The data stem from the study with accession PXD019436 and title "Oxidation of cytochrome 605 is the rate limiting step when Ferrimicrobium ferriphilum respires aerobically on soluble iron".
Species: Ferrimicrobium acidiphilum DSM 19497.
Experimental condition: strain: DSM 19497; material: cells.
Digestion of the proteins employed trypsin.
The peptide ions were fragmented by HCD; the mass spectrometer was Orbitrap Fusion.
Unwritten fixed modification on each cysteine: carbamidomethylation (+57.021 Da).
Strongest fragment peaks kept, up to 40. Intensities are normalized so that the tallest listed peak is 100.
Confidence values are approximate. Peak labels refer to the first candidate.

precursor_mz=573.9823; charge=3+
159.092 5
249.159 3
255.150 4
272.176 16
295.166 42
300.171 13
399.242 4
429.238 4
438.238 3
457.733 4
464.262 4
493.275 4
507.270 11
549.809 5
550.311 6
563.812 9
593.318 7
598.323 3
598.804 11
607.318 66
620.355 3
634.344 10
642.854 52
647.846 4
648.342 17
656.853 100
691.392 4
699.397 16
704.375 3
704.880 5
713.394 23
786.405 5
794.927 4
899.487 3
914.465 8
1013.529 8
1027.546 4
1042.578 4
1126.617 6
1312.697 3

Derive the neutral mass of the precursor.
1718.925 Da. Working: subtract the proton mass 1.00728 from the m/z, then multiply by 3.

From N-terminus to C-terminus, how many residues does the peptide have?
It has 15 residues.

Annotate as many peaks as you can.
mz,ion
295.166,y2 +YL
300.171,b2 +WL
399.242,b3 +V
607.318,b11^2+
1312.697,b12 +V
656.853,b12^2+
713.394,b13^2+ +I
794.927,b14^2+ +Y
598.804,b11-17^2+
647.846,b12-18^2+
648.342,b12-17^2+
704.880,b13-17^2+
786.405,b14-17^2+
272.176,a2
159.092,immonium W

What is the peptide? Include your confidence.
1. WLVQALHGHGNVIYL [99%]

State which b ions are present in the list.
b2, b3, b11, b12, b13 and b14.

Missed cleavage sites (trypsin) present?
No.